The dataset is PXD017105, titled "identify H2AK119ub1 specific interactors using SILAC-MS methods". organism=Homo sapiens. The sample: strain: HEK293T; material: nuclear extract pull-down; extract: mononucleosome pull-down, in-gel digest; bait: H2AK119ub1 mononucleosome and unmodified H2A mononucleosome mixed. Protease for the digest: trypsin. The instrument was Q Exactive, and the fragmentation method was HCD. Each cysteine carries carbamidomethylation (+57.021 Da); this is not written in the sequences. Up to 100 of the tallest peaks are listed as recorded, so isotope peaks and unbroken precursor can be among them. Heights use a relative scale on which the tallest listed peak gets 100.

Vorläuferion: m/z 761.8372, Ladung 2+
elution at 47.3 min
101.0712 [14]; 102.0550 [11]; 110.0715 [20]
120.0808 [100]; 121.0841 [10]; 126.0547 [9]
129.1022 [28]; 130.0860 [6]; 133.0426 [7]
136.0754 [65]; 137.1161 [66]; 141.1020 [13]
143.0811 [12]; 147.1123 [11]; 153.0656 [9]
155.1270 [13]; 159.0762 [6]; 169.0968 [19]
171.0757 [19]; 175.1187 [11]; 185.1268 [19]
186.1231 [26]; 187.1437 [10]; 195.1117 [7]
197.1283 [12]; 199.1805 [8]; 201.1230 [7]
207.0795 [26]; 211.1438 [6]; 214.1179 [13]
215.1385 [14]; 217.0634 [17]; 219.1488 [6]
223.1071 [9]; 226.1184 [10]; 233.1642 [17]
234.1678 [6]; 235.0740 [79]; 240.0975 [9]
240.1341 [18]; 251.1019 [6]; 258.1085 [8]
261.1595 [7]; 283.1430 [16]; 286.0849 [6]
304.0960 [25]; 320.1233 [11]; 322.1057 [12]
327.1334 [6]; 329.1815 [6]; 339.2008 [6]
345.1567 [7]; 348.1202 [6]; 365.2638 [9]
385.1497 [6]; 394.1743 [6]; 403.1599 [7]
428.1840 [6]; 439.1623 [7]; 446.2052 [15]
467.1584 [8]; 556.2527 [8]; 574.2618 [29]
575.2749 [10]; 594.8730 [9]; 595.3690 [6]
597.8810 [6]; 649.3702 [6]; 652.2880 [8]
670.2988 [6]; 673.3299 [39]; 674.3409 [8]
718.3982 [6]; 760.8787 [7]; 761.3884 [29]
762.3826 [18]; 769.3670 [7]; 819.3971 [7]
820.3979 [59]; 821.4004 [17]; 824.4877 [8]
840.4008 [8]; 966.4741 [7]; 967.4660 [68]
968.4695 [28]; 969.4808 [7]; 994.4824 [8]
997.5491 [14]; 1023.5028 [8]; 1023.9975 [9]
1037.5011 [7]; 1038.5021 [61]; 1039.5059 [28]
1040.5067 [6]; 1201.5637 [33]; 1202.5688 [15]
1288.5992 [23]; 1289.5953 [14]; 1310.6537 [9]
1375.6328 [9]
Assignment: M(+15.99)SSYAFFVQTCR(+10.01) (high, 99%)
Modifications: oxidation on M1 and a heavy SILAC label on R12
Theoretical neutral mass: 1521.6620 Da
Cleavages seen: 11 of 11
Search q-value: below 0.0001
Observed mass: 1521.660 Da
Peak assignments: 185.1268 y1 | 345.1567 y2 | 446.2052 y3 | 574.2618 y4 | 673.3299 y5 | 820.3979 y6 | 967.4660 y7 | 1038.5021 y8 | 1201.5637 y9 | 1288.5992 y10 | 1375.6328 y11 | 235.0740 b2 | 322.1057 b3 | 556.2527 y4-18 | 171.0757 b2-64 | 217.0634 b2-18 | 258.1085 b3-64 | 304.0960 b3-18 | 467.1584 b4-18 | 207.0795 a2 | 223.1071 internal SY-28 | 251.1019 internal SY | 329.1815 internal VQT | 101.0712 imm(Q) | 120.0808 imm(F) | 133.0426 imm(C(cam)) | 136.0754 imm(Y) | 121.0841 imm(F) isotope | 821.4004 y6 isotope | 968.4695 y7 isotope | 969.4808 y7 2nd isotope | 1039.5059 y8 isotope | 1040.5067 y8 2nd isotope | 1202.5688 y9 isotope | 1289.5953 y10 isotope